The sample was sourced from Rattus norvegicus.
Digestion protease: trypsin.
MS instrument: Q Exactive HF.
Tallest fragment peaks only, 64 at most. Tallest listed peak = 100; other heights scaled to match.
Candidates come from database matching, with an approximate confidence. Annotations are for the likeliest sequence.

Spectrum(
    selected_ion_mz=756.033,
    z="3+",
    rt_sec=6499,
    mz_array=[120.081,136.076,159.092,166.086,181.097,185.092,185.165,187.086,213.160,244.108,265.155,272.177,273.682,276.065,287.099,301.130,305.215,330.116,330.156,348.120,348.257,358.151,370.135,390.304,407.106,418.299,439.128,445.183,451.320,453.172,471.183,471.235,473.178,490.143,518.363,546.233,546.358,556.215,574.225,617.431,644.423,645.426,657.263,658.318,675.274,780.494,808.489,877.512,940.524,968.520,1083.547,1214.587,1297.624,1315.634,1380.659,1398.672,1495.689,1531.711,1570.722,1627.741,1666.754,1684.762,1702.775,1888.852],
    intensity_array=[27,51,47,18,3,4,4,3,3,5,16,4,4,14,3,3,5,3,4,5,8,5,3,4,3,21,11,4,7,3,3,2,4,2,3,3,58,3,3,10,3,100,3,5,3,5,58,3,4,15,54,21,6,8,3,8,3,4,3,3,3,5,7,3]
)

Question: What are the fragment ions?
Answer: y1 +F = 166.086, y2 +V = 265.155, b1 +[TMTpro]-L = 418.299, b2 +Q = 546.358, b3 +V = 645.426, b4 +Y = 808.489, b5 +C[Carbamidomethyl] = 968.520, b6 +D = 1083.547, b7 +M = 1214.587, b8 +T = 1315.634, b10 +TD = 1531.711, b13 +GGG = 1702.775, b14 +W = 1888.852, b8-H2O = 1297.624, b9-H2O = 1398.672, b11-H2O = 1570.722, b12-H2O = 1627.741, b13-H2O = 1684.762, a1 = 390.304, a2 = 518.363, a3 = 617.431, a4 = 780.494, a5 = 940.524, int IV-CO = 185.165, int IV = 213.160, int GW = 244.108, int C[Carbamidomethyl]D = 276.065, int DGGG = 287.099, int GGW = 301.130, int DMT = 348.120, int GGGW = 358.151, int C[Carbamidomethyl]DM = 407.106, int YC[Carbamidomethyl]D = 439.128, F immonium = 120.081, Y immonium = 136.076, W immonium = 159.092, intact tag = 305.215

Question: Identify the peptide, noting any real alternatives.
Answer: [TMTpro]-LQVYC[Carbamidomethyl]DMTTDGGGWIVF - confident, 99%

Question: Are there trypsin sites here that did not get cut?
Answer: Zero missed sites.

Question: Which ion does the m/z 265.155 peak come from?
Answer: The peak at m/z 265.155 belongs to y2, i.e. the last 2 residues (VF), charge 1+.

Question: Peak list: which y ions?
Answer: y1 and y2.